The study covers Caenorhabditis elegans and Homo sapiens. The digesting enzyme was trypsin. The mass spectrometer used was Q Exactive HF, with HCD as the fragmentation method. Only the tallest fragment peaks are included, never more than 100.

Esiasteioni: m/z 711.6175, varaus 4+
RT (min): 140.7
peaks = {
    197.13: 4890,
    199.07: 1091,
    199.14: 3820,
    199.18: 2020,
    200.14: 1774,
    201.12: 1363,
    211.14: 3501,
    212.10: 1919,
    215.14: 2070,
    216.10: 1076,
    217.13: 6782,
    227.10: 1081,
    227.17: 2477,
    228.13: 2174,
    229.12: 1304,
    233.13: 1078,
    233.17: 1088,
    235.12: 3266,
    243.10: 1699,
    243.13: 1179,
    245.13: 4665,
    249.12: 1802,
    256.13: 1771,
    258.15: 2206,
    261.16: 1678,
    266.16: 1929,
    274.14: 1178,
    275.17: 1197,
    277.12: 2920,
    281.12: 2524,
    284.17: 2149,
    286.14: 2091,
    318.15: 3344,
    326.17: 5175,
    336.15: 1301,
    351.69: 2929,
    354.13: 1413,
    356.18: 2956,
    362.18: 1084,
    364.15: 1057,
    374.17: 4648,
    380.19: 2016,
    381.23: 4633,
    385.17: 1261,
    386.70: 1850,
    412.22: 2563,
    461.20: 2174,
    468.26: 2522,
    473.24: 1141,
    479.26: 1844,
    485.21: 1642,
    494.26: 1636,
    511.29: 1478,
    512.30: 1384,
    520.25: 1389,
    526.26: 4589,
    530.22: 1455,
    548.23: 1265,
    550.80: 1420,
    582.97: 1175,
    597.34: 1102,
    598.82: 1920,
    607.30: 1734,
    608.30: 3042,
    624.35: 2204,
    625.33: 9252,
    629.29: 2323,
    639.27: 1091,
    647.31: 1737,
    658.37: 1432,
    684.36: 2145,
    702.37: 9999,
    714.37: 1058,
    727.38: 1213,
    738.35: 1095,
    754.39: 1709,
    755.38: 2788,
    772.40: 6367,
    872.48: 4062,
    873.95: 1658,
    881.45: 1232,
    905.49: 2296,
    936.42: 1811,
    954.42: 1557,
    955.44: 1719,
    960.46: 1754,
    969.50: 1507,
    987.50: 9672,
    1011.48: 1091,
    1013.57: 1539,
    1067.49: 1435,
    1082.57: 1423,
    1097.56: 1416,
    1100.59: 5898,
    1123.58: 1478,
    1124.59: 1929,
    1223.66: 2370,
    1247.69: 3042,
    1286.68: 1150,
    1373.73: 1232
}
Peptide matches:
* NPSVQVFPVEPFESSVIN[Deamidated]GLPHSPHK (prob. 0.99)
Mods: deamidation on N18 | Molecular formula: C130H195N33O39 | Theoretical neutral mass: 2842.4290 Da | Precursor error: +4.2 ppm | Intensity explained: 49% | Backbone bonds with an ion: 14 of 25 | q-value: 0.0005 | Organism: Caenorhabditis elegans | Measured neutral mass: 2842.441 Da | Residues the ladder does not order: N1-P2, S3-Q5, P8-E10, P11-E13, S15-V16, G19-L20, P21-H22, H25-K26
Fragment matches:
* 284.17 = y2
* 381.23 = y3
* 468.26 = y4
* 702.37 = y6
* 351.69 = y6^2
* 872.48 = y8
* 987.50 = y9
* 494.26 = y9^2
* 1100.59 = y10
* 550.80 = y10^2
* 1286.68 = y12
* 1373.73 = y13
* 873.95 = y16^2
* 582.97 = y16^3
* 212.10 = b2
* 526.26 = b5
* 625.33 = b6
* 772.40 = b7
* 1097.56 = b10
* 266.16 = y2-18
* 684.36 = y6-18
* 969.50 = y9-18
* 1082.57 = y10-18
* 281.12 = b3-18
* 380.19 = b4-18
* 608.30 = b6-17
* 754.39 = b7-18
* 755.38 = b7-17
* 597.34 = a6
* 256.13 = internal-SSV-18
* 274.14 = internal-SSV
* 286.14 = internal-IN[Deamidated]G
* 326.17 = internal-PVE
* 374.17 = internal-EPF
* 412.22 = internal-PSVQ
* 461.20 = internal-PFES
* 511.29 = internal-PSVQV
* 647.31 = internal-PFESSV